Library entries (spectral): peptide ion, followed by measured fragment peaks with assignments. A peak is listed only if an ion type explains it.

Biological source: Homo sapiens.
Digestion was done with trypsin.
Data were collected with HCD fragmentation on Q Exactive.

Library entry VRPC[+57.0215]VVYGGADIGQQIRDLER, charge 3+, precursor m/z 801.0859
1. 101.071;44 "immonium Q"
2. 120.081;134 "b_2-NH3 2+"
3. 136.076;72 "immonium Y"
4. 175.119;364 "y_1"
5. 239.150;304 "b_2-NH3"
6. 256.177;165 "b_2"
7. 258.090;45 "internal PC[+57.0215]"
8. 357.158;36 "internal PC[+57.0215]V"
9. 417.245;228 "y_3"
10. 532.272;50 "y_4"
11. 612.327;39 "b_5"
12. 614.343;1000 "y_10 2+"
13. 671.346;35 "y_5-NH3"
14. 711.395;77 "b_6"
15. 716.027;68 "y_19 3+"
16. 764.396;50 "y_14 2+"
17. 795.411;120 "prec-NH3 3+"
18. 845.926;89 "y_15 2+"
19. 874.461;49 "b_7"
20. 895.460;102 "y_16 2+"
21. 912.489;47 "y_7-NH3"
22. 944.994;71 "y_17 2+"
23. 993.003;229 "b_18 2+"
24. 1073.537;546 "y_19 2+"
25. 1097.568;134 "y_9-NH3"
26. 1114.066;207 "b_20 2+"
27. 1174.566;635 "b_11"
28. 1287.648;55 "b_12"
ID confidence: very high, 99%

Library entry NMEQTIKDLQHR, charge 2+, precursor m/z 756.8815
1. 101.071;51 "immonium Q"
2. 102.055;58 "immonium E"
3. 110.071;47 "immonium H"
4. 175.119;466 "y_1"
5. 218.095;442 "a_2"
6. 229.064;94 "b_2-NH3"
7. 230.112;46 "internal QT"
8. 240.097;48 "internal EQ-H2O"
9. 246.090;570 "b_2"
10. 258.108;70 "internal EQ"
11. 312.177;192 "y_2"
12. 341.145;84 "internal EQT-H2O"
13. 358.106;79 "b_3-NH3"
14. 359.154;46 "internal EQT"
15. 375.132;355 "b_3"
16. 440.235;160 "y_3"
17. 503.189;97 "b_4"
18. 505.789;72 "y_8 2+"
19. 553.319;635 "y_4"
20. 560.813;126 "y_9-H2O 2+"
21. 561.306;183 "y_9-NH3 2+"
22. 569.818;149 "y_9 2+"
23. 586.227;177 "b_5-H2O"
24. 587.211;54 "b_5-NH3"
25. 604.237;127 "b_5"
26. 625.334;187 "y_10-H2O 2+"
27. 634.339;359 "y_10 2+"
28. 651.316;48 "y_5-NH3"
29. 668.345;652 "y_5"
30. 699.309;67 "b_6-H2O"
31. 699.859;242 "y_11 2+"
32. 747.874;217 "prec-H2O 2+"
33. 748.369;556 "prec-NH3 2+"
34. 779.413;60 "y_6-NH3"
35. 796.439;1000 "y_6"
36. 909.523;615 "y_7"
37. 960.442;146 "b_8"
38. 992.557;41 "y_8-H2O"
39. 1010.571;871 "y_8"
40. 1073.534;43 "b_9"
41. 1120.619;89 "y_9-H2O"
42. 1121.603;155 "y_9-NH3"
43. 1138.629;504 "y_9"
44. 1201.582;41 "b_10"
45. 1249.661;70 "y_10-H2O"
46. 1250.651;83 "y_10-NH3"
47. 1267.671;453 "y_10"
48. 1338.642;66 "b_11"
ID confidence: very high, 99%